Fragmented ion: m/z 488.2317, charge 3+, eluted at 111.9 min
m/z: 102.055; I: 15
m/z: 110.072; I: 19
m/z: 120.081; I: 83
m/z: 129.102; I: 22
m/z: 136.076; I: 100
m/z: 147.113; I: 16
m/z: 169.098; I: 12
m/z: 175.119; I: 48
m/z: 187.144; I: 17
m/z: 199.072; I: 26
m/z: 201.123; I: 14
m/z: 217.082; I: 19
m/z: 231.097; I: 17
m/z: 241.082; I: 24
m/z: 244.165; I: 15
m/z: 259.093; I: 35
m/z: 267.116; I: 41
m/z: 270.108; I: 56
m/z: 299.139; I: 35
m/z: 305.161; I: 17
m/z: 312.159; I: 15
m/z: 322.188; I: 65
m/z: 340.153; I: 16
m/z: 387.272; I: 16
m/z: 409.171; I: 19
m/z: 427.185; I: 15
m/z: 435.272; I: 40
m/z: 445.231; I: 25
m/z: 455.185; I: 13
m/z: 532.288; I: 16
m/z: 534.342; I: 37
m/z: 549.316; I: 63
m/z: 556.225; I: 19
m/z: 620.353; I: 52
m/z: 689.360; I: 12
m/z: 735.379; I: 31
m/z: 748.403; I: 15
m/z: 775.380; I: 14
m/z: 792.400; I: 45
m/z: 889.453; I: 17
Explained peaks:
- y1 +R, 175.119
- y2 +F, 322.188
- y3 +I, 435.272
- y4 +N, 549.316
- y5 +A, 620.353
- y6 +D, 735.379
- y7 +G, 792.400
- y8 +P, 889.453
- y8^2+, 445.231
- b2 +EE, 259.093
- y2-17, 305.161
- y4-17, 532.288
- y7-17, 775.380
- b2-18, 241.082
- b3-18, 340.153
- b4-18, 427.185
- b5-18, 556.225
- a1, 102.055
- a2, 231.097
- int. SE-18, 199.072
- int. SE, 217.082
- int. PGD, 270.108
- Imm-F, 120.081
Match: EEVSEPGDANIFR
Match confidence: very strong, 99%
Close rivals: nothing close
Modifications: none
Chemical formula: C62H95N17O24
Precursor error: -0.2 ppm
Bond coverage: 9 of 12
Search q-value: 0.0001
Protein: Transcriptional regulatory protein ArsR (arsR, O24973)
Residues the ladder does not order: V3-E5

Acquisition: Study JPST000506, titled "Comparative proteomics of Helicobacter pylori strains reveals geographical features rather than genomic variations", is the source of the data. Experimental condition: organism: Helicobacter pylori. The peptides come from proteins digested with trypsin.